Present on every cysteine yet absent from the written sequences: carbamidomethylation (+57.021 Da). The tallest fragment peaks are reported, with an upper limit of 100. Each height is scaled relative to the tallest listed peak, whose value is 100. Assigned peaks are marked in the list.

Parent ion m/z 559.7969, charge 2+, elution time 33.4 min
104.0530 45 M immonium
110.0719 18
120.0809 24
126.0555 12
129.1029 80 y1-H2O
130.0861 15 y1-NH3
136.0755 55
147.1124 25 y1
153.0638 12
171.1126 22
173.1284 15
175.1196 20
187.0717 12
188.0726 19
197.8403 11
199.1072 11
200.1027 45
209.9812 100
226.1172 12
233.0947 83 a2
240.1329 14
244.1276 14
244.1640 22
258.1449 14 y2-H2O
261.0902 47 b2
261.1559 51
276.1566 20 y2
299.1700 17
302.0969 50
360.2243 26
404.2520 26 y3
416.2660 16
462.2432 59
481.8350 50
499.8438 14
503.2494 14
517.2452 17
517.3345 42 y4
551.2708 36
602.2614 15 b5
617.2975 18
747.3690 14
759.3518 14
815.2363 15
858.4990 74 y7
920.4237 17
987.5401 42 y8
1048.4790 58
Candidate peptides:
1. MENNIIKEK	almost certain, 99%
Molecular formula: C47H83N13O16S
Calculated monoisotopic mass: 1117.5801 Da
Error: -0.8 ppm
Species: Liquorilactobacillus hordei
Observed mass: 1117.579 Da

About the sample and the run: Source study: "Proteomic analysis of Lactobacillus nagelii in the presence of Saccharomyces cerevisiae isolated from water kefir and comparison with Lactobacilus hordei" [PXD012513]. Label-free proteomics of water kefir lactic acid bacteria (Lactobacillus nagelii and Lactobacillus hordei) grown alone or in co-culture with Saccharomyces cerevisiae, to predict metabolic exchange between bacteria and yeast. Cultures were grown in water kefir medium for 10 h in triplicate; this dataset holds a single-culture L. hordei run. Sample details: organism: Liquorilactobacillus hordei; strain: TMW 1.1822; material: whole culture cells; treatment: none (single culture); time: 10 hour; medium: water kefir medium. The proteins underwent trypsin digestion. Which instrument and fragmentation? Q Exactive HF and HCD.